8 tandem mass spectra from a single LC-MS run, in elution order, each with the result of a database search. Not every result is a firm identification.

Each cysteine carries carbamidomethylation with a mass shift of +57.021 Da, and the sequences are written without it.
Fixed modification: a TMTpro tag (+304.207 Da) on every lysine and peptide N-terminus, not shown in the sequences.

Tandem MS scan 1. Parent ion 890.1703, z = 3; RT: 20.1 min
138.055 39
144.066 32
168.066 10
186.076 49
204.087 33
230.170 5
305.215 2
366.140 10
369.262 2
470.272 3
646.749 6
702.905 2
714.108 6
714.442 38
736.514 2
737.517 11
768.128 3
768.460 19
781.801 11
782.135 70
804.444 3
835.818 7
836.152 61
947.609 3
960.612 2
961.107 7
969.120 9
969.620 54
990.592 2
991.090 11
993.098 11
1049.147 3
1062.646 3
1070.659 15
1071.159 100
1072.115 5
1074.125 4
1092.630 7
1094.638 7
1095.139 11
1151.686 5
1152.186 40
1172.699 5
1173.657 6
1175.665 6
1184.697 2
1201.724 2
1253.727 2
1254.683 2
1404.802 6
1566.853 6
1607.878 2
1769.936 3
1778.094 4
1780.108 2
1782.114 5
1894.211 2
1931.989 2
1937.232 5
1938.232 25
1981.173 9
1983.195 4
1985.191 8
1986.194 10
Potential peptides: unknown

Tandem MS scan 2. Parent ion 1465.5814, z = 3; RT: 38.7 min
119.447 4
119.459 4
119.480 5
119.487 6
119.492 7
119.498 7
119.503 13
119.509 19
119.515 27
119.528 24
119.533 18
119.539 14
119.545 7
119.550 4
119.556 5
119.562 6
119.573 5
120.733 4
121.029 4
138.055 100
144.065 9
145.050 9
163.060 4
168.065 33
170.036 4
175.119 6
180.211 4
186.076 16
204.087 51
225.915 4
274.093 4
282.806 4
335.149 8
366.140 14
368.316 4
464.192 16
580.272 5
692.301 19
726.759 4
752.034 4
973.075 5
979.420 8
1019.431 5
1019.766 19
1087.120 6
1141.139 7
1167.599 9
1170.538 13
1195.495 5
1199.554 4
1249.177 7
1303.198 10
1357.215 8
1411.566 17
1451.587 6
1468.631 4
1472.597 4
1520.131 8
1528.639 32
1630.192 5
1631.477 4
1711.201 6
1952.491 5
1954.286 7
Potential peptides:
#1 CDSGFALDSEERN(HexNAc2Hex7)CTDIDECR with an M+1 precursor, 90%
Modifications: an N-glycan of composition HexNAc2Hex7 on N13 | Bond coverage: 6 of 20
Peak annotations:
138.06 → ox HexNAc fragment
144.07 → ox HexNAc fragment
168.07 → ox HexNAc-2H2O
175.12 → y1
186.08 → ox HexNAc-H2O
204.09 → ox HexNAc
335.15 → y2
366.14 → ox HexHexNAc
464.19 → y3
580.27 → b2
692.30 → y5
1019.43 → Y1(3+)
1019.77 → Y1(3+) M+1
1087.12 → Y2(3+)
1141.14 → Y3(3+)
1170.54 → b8
1249.18 → Y5(3+)
1528.64 → Y1(2+)
1630.19 → Y2(2+)
1711.20 → Y3(2+)

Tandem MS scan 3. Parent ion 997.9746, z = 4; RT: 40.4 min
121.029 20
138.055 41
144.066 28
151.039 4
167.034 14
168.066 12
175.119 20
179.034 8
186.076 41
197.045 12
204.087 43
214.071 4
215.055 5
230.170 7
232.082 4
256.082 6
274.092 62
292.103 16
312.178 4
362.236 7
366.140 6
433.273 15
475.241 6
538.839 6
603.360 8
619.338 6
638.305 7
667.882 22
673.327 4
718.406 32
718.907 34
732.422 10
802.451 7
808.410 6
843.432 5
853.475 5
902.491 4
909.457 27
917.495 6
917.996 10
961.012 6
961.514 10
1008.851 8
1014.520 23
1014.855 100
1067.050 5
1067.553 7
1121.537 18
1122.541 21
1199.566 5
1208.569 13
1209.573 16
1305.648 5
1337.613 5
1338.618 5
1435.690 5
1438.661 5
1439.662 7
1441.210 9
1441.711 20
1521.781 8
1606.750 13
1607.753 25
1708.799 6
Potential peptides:
#1 GAPNKEETPATESPDTGLYYHR with O-linked sugar of composition HexNAc1Hex1NeuAc2 (+947.323 Da); the site is not settled, 90%
Peak annotations:
138.06 → ox HexNAc fragment
144.07 → ox HexNAc fragment
168.07 → ox HexNAc-2H2O
175.12 → y1
186.08 → ox HexNAc-H2O
204.09 → ox HexNAc
274.09 → ox NeuAc-H2O
292.10 → ox NeuAc
312.18 → y2
362.24 → b1
366.14 → ox HexHexNAc
433.27 → b2
475.24 → y3
538.84 → b5(2+)
603.36 → b6(2+)
638.31 → y4
667.88 → b7(2+)
718.41 → b8(2+)
718.91 → b8(2+) M+1
802.45 → b10(2+)
808.41 → y6
902.49 → int. PNKEE
909.46 → y7
917.50 → b12(2+)
918.00 → b12(2+) M+1
961.01 → b13(2+)
961.51 → b13(2+) M+1
1014.52 → Y0(3+)
1067.05 → b15(2+)
1067.55 → b15(2+) M+1
1121.54 → y9
1122.54 → y9 M+1
1208.57 → y10
1209.57 → y10 M+1
1337.61 → y11
1338.62 → y11 M+1
1438.66 → y12
1439.66 → y12 M+1
1606.75 → y14
1607.75 → y14 M+1

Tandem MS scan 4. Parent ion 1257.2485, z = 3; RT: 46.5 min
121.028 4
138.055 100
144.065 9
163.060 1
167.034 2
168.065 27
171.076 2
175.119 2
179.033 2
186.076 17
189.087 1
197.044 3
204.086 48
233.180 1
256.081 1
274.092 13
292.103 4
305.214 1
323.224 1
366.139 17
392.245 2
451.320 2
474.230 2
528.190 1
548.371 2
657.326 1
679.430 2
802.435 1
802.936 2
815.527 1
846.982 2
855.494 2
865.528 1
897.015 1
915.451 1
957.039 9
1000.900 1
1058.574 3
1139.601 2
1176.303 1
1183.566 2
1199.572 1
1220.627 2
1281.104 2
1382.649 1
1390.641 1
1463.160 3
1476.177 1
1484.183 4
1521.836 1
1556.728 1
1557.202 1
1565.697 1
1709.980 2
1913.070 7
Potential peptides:
#1 SPENISVVEK plus an N-glycan near 2060 Da; its composition is open, 90%
Peak annotations:
138.06 → ox HexNAc fragment
144.07 → ox HexNAc fragment
168.07 → ox HexNAc-2H2O
186.08 → ox HexNAc-H2O
204.09 → ox HexNAc
274.09 → ox NeuAc-H2O
292.10 → ox NeuAc
305.21 → tag ion
366.14 → ox HexHexNAc
392.25 → b1
451.32 → y1
528.19 → ox Hex2HexNAc
679.43 → y3
855.49 → Y0(2+)
865.53 → y5
957.04 → Y1(2+)
1058.57 → Y2(2+)
1139.60 → Y3(2+)
1220.63 → Y4(2+)
1709.98 → Y0
1913.07 → Y1

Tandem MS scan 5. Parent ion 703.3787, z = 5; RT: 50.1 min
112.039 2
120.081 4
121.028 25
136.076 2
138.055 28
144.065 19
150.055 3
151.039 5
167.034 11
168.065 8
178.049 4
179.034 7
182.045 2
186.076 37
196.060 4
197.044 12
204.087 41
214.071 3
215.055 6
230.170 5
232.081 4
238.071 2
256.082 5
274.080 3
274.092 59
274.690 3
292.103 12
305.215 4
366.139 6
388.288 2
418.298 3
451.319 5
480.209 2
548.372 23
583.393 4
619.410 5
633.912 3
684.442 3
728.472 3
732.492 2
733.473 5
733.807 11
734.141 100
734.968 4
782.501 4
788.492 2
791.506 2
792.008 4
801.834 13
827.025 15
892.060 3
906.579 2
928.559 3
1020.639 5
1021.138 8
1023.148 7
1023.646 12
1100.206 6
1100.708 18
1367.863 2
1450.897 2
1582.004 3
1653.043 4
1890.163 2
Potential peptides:
#1 ITTLKTTTLAPK and O-linked sugar of composition HexNAc2Hex2NeuAc2 (+1312.455 Da), position not fixed by the fragments, 90%
Peak annotations:
138.06 → ox HexNAc fragment
144.07 → ox HexNAc fragment
168.07 → ox HexNAc-2H2O
186.08 → ox HexNAc-H2O
204.09 → ox HexNAc
274.09 → ox NeuAc-H2O
274.69 → y2(2+)
292.10 → ox NeuAc
305.22 → tag ion
366.14 → ox HexHexNAc
418.30 → b1
451.32 → y1
548.37 → y2
583.39 → b5(2+)
619.41 → y3
633.91 → b6(2+)
684.44 → b7(2+)
732.49 → y4
733.47 → b4
734.14 → Y0(3+)
734.97 → b8(2+)
782.50 → b9-18(2+)
791.51 → b9(2+)
792.01 → b9(2+) M+1
801.83 → Y1(3+)
827.03 → b10(2+)
892.06 → y11(2+)
1100.71 → Y0(2+)
1367.86 → b7
1450.90 → b8-18
1582.00 → b9
1653.04 → b10

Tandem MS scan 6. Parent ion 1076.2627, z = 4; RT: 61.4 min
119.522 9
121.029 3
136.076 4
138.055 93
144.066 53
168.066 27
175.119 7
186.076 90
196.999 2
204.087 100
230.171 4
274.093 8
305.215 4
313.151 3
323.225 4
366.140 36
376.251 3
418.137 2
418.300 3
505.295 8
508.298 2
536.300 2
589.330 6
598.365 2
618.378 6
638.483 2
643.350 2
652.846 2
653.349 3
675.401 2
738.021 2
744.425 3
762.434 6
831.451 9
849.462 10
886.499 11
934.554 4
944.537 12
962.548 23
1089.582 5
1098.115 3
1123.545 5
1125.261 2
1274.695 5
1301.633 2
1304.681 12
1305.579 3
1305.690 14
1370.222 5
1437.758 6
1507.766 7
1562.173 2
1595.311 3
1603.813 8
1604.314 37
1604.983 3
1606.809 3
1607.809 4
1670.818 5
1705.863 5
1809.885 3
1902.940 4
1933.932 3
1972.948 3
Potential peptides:
#1 AEIGSSLPSGAYYGSGTPSSFPTVSLVDR, carrying O-linked sugar of composition HexNAc3Hex3 (+1095.397 Da) at an undetermined site, 90%
Peak annotations:
136.08 → Y immonium
138.06 → ox HexNAc fragment
144.07 → ox HexNAc fragment
168.07 → ox HexNAc-2H2O
175.12 → y1
186.08 → ox HexNAc-H2O
204.09 → ox HexNAc
305.22 → tag ion
313.15 → int. PSGA
366.14 → ox HexHexNAc
376.25 → b1
505.30 → b2
589.33 → y5
618.38 → b3
652.85 → y12(2+)
653.35 → y12(2+) M+1
675.40 → b4
744.43 → b5-18
762.43 → b5
831.45 → b6-18
849.46 → b6
886.50 → y8
934.55 → a7
944.54 → b7-18
962.55 → b7
1274.70 → b11
1304.68 → y12
1305.69 → y12 M+1
1437.76 → b12
1603.81 → Y0(2+)
1606.81 → y16
1607.81 → y16 M+1
1902.94 → b17

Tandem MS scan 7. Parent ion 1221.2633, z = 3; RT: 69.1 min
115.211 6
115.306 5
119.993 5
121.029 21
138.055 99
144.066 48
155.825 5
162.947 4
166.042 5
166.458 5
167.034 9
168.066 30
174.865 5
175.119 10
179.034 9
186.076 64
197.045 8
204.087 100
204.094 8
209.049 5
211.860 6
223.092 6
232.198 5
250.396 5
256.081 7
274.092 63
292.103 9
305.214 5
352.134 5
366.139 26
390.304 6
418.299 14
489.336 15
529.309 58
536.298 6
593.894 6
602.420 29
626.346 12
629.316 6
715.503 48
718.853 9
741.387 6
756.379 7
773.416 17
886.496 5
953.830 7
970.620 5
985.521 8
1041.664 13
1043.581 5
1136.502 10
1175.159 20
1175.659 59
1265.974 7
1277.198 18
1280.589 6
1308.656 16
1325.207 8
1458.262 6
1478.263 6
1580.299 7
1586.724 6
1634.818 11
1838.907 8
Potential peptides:
#1 LAILPASAPPATSNPDPAVSR, carrying O-linked sugar of composition HexNAc2Hex2NeuAc2 (+1312.455 Da) at an undetermined site, 90%
Peak annotations:
138.06 → ox HexNAc fragment
144.07 → ox HexNAc fragment
168.07 → ox HexNAc-2H2O
175.12 → y1
186.08 → ox HexNAc-H2O
204.09 → ox HexNAc
274.09 → ox NeuAc-H2O
292.10 → ox NeuAc
305.21 → tag ion
366.14 → ox HexHexNAc
390.30 → a1
418.30 → b1
489.34 → b2
529.31 → y5
602.42 → b3
715.50 → b4
741.39 → y7
970.62 → b7
1041.66 → b8
1175.16 → Y0(2+)
1308.66 → y13
1634.82 → y17

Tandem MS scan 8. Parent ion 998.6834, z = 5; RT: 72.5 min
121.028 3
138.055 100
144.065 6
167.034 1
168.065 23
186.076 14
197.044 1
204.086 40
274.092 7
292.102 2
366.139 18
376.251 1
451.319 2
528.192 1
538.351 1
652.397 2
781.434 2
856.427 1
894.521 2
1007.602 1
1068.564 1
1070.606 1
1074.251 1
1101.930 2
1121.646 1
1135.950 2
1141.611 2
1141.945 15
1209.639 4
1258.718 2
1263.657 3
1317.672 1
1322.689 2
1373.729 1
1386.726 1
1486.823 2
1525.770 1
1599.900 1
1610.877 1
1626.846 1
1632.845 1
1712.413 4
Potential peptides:
#1 AFENVTDLQWLILDHNLLENSK plus an N-glycan near 1769 Da; its composition is open, 90%
Peak annotations:
138.06 → ox HexNAc fragment
144.07 → ox HexNAc fragment
168.07 → ox HexNAc-2H2O
186.08 → ox HexNAc-H2O
204.09 → ox HexNAc
366.14 → ox HexHexNAc
376.25 → b1
451.32 → y1
528.19 → ox Hex2HexNAc
538.35 → y2
652.40 → y3
781.43 → y4
894.52 → y5
1007.60 → y6
1070.61 → y15(2+)
1074.25 → Y0(3+)
1121.65 → y7
1141.95 → Y1(3+)
1209.64 → Y2(3+)
1263.66 → Y3(3+)
1317.67 → Y4(3+)
1322.69 → b9
1373.73 → y9
1486.82 → y10
1599.90 → y11
1610.88 → Y0(2+)
1712.41 → Y1(2+)

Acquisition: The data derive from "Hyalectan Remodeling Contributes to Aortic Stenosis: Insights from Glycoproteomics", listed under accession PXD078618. The sample was prepared from Homo sapiens. The sample: material: aortic valve leaflet; extract: guanidine HCl extract, glycopeptide enriched (HILIC-Z); multiplexed groups: control valve, noncalcified and calcified regions of diseased valve, pooled reference. The digest was prepared with trypsin. Which instrument and fragmentation? Orbitrap Ascend and HCD.